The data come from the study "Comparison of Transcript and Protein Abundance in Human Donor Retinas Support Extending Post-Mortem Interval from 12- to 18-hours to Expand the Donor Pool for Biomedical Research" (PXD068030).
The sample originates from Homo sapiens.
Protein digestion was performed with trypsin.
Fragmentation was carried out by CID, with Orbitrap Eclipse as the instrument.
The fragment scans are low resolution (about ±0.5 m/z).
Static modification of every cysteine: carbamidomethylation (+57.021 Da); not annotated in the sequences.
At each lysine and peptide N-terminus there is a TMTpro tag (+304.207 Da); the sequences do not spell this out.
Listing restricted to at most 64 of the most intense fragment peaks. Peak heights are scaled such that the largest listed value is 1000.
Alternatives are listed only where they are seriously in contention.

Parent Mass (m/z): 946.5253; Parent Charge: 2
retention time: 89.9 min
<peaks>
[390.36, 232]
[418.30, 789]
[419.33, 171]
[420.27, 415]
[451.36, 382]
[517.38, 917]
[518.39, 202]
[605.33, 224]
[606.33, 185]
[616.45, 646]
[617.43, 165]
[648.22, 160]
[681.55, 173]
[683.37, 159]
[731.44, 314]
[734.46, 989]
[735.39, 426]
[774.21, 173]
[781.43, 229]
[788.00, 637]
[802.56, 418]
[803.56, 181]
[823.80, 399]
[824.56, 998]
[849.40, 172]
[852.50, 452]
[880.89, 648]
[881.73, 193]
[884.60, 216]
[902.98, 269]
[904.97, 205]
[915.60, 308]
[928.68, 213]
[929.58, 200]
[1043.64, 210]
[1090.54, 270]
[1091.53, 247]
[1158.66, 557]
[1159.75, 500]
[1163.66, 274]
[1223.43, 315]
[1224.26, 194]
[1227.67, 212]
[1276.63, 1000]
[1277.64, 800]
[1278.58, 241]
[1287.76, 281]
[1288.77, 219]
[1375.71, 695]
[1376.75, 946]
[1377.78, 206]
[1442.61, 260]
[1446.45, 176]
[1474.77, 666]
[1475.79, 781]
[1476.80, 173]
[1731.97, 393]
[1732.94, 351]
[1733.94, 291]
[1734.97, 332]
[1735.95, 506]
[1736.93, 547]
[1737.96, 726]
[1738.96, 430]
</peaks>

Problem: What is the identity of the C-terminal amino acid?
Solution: R, arginine.

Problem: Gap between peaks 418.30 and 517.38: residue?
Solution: Spacing 99.08 -> valine (V), residue mass 99.07.

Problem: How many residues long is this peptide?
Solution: 14 residues long.

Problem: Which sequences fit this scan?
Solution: LVVGELQDELMSVR
ID confidence: firm

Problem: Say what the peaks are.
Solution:
390.36: a_1
418.30: b_1
419.33: b_1 13C
517.38: b_2
518.39: b_2 13C
605.33: y_5
616.45: b_3
617.43: b_3 13C
734.46: y_6
735.39: y_6 13C
802.56: b_5
803.56: b_5 13C
849.40: y_7
915.60: b_6
1043.64: b_7
1090.54: y_9
1158.66: b_8
1159.75: b_8 13C
1276.63: y_11
1277.64: y_11 13C
1287.76: b_9
1288.77: b_9 13C
1375.71: y_12
1474.77: y_13

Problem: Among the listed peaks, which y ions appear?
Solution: y5, y6, y7, y9, y11, y12 and y13.